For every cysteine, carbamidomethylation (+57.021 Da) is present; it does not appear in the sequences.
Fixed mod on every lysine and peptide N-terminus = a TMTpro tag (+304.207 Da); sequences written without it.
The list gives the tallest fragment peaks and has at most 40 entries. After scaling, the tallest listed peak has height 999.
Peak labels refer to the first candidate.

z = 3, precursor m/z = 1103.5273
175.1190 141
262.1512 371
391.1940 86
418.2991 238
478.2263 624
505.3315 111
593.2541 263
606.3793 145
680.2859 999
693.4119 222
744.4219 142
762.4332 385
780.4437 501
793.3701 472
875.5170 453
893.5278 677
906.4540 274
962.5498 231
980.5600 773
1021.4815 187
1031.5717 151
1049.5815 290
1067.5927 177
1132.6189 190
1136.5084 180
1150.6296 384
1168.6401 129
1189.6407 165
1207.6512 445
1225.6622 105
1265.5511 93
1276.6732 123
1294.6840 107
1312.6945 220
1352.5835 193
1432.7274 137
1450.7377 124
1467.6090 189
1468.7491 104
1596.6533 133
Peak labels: y1 +R at 175.1190 | y2 +S at 262.1512 | y3 +E at 391.1940 | y4 +S at 478.2263 | y5 +D at 593.2541 | y6 +S at 680.2859 | y7 +L at 793.3701 | y8 +L at 906.4540 | y9 +D at 1021.4815 | y10 +D at 1136.5084 | y11 +E at 1265.5511 | y12 +S at 1352.5835 | y13 +D at 1467.6090 | y14 +E at 1596.6533 | b1 +L at 418.2991 | b2 +S at 505.3315 | b3 +T at 606.3793 | b4 +S at 693.4119 | b5 +S at 780.4437 | b6 +L at 893.5278 | b7 +S at 980.5600 | b8 +S at 1067.5927 | b9 +T at 1168.6401 | b10 +G at 1225.6622 | b11 +S at 1312.6945 | b5-H2O at 762.4332 | b6-H2O at 875.5170 | b7-H2O at 962.5498 | b8-H2O at 1049.5815 | b9-H2O at 1150.6296 | b10-H2O at 1207.6512 | b11-H2O at 1294.6840 | b13-H2O at 1468.7491
Call: LSTSSLSSTGSSSLLEDSEDDLLSDSESR (very high)
Modified residues: only the fixed ones; Calculated monoisotopic mass: 3307.5599 Da; Bonds covered: 25 of 28; Source protein: Inositol-trisphosphate 3-kinase A (Itpka, P17105); Species: Rattus norvegicus; Residues the ladder does not order: S12-L15

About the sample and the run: Sample organism: Rattus norvegicus. The peptides result from digestion with trypsin. The spectra were recorded on Q Exactive HF.